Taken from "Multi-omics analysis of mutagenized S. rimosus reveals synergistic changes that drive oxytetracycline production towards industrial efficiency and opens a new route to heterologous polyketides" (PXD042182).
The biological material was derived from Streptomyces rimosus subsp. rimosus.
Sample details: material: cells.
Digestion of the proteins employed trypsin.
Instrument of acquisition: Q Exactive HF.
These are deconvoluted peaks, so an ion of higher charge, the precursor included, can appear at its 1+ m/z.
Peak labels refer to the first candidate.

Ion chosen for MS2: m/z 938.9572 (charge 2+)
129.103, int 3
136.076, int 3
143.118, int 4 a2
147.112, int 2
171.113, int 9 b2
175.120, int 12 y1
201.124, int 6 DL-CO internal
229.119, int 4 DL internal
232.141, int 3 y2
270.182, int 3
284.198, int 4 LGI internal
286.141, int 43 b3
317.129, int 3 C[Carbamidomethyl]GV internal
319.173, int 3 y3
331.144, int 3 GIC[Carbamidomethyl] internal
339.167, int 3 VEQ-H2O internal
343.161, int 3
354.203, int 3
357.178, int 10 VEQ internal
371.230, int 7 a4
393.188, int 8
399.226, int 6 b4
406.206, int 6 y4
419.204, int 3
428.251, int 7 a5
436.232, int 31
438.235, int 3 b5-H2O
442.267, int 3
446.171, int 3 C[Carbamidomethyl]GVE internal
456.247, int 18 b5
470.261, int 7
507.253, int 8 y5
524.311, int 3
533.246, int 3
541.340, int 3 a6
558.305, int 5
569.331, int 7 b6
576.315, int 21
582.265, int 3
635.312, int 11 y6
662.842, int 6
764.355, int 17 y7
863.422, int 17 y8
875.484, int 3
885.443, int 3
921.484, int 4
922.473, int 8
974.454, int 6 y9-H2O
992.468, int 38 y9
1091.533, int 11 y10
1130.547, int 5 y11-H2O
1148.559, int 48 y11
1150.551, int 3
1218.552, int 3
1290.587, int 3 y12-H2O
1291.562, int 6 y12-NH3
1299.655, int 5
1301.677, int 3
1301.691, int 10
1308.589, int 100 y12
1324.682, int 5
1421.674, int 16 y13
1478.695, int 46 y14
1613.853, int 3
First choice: VADLGIC[Carbamidomethyl]GVEVEQTSSGR (high, 99%)
Formula: C76H129N23O30S | Backbone bonds with an ion: 16 of 17 | Protein match: ATPase AAA-type core domain-containing protein (SRIMR7_20865, A0ABY3Z2W4) | Protein positions: 238-255 | Protein's organism: Streptomyces rimosus